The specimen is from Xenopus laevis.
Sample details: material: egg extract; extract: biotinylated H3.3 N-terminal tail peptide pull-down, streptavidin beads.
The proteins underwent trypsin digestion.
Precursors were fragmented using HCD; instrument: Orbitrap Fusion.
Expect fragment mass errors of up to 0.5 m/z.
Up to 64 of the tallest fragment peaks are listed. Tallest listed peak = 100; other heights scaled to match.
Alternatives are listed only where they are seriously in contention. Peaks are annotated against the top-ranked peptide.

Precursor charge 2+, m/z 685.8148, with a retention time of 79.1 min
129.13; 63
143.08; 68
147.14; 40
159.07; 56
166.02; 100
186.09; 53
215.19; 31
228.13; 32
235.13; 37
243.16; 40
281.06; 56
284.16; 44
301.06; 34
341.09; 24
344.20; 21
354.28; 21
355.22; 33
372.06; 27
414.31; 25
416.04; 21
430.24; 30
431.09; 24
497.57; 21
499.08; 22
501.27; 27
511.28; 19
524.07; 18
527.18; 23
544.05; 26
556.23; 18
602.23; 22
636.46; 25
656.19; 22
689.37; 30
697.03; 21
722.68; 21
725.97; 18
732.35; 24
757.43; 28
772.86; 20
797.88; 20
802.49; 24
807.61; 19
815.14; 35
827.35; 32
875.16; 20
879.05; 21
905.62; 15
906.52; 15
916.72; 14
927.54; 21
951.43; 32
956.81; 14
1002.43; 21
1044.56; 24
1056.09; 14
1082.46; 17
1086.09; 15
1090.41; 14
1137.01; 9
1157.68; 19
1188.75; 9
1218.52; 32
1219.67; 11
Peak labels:
166.02	y1
281.06	y2
827.35	y7
416.04	b4
544.05	b5
1090.41	b10
284.16	b3-H2O
527.18	b5-NH3
1002.43	b9-NH3
Proposed sequence: ATENQFTLNADF, probable
Modified residues: none; Theoretical neutral mass: 1369.6150 Da; Mass error: +0.0 ppm; Intensity explained: 19%; Bonds covered: 4 of 11; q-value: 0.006; Observed mass: 1369.615 Da; Order not fixed by the main ion series: A1-N4, F6-A10